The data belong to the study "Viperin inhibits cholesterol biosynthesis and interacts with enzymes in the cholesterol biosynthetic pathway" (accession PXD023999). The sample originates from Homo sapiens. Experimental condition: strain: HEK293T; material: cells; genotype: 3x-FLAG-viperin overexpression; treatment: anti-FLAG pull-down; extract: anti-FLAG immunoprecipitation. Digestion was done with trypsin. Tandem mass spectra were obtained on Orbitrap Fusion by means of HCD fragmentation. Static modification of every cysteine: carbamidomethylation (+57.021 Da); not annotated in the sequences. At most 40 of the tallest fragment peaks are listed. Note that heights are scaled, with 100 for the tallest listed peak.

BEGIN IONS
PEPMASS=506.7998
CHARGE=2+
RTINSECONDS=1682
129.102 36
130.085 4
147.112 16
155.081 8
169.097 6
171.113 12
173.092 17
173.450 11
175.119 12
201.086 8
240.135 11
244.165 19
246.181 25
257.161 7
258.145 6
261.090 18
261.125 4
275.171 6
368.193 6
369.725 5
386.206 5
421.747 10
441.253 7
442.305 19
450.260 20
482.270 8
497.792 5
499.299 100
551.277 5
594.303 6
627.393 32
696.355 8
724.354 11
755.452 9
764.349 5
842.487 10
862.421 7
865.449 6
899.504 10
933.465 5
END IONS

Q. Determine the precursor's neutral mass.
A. 1011.585 Da, i.e. (m/z − 1.00728) × 2.

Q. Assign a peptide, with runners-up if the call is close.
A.
#1 LGSQKPVQR: confident, 99%

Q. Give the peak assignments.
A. 171.11: b2; 175.12: y1; 240.14: b3-H2O; 257.16: int(QK); 258.15: b3; 368.19: b4-H2O; 386.21: b4; 421.75: y7++; 441.25: y8-H2O++; 450.26: y8++; 482.27: y4-NH3; 497.79: precursor-H2O++; 499.30: y4; 627.39: y5; 755.45: y6; 842.49: y7; 899.50: y8

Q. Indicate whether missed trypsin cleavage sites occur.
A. No site was missed.

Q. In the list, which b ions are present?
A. b2, b3 and b4.

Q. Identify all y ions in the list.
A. y1, y4, y5, y6, y7 and y8.

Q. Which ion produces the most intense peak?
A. The ion y4 accounts for m/z 499.299: the last 4 residues (PVQR), charge 1+.